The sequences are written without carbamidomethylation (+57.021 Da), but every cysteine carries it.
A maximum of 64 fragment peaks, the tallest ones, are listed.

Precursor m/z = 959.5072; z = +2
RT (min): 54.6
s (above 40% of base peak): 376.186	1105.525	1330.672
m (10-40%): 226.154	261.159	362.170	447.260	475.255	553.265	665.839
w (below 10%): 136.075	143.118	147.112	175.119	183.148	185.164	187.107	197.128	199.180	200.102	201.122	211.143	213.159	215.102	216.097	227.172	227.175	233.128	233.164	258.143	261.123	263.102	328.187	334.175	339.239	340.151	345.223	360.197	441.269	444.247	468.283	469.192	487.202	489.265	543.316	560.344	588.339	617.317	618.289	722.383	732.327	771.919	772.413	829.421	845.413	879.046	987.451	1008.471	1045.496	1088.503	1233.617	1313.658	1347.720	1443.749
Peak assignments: 1330.672 -> y11, 1105.525 -> y9, 376.186 -> b3, 226.154 -> int(PK), 475.255 -> b4, 447.260 -> b8-NH3^2, 261.159 -> b2, 665.839 -> y11^2, 553.265 -> y9^2, 362.170 -> int(FDV), 233.164 -> a2, 1443.749 -> y12, 1233.617 -> y10, 328.187 -> int(DVL), 1313.658 -> y11-NH3, 175.119 -> y1, 187.107 -> int(DV-CO), 722.383 -> y12^2, 360.197 -> y3, 732.327 -> y6, 136.075 -> imm. Y, 560.344 -> a5, 845.413 -> y7, 213.159 -> int(VL), 617.317 -> y10^2, 263.102 -> int(FD), 215.102 -> int(DV), 1008.471 -> y8, 1088.503 -> y9-NH3, 339.239 -> int(LPK), 185.164 -> int(VL-CO), 211.143 -> int(LP), 829.421 -> y14^2, 588.339 -> b5, 183.148 -> int(LP-CO), 233.128 -> int(PY-CO), 771.919 -> y13^2, 261.123 -> int(PY), 618.289 -> y5
Best candidate: LFDVLPKPYLNEEQGR - secure
PTMs: none; Chemical formula: C88H136N22O26; Share of listed intensity explained: 89%; Backbone bonds with an ion: 12 of 15; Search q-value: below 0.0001; Protein: Cytochrome c domain-containing protein (PTTT1_LOCUS52094, A0A8J9SJG0); Protein positions: 110-125; Neutral mass: 1917.000 Da; Residues the ladder does not order: L1-F2, Q14-G15

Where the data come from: Material from Phaeodactylum tricornutum was analysed. The study follows the in vivo localisation of fluorescently tagged iron starvation induced proteins in the diatom Phaeodactylum tricornutum under different iron sources and iron status. A global proteomic analysis compared iron-deficient cells with iron-deficient cells exposed to the siderophore-analogue gallium-desferrichrome (Ga(III)-DFCH) to identify cellular responses to siderophores. Experimental condition: material: cells. Peptides were generated by digestion with trypsin. These spectra were measured on Q Exactive Plus.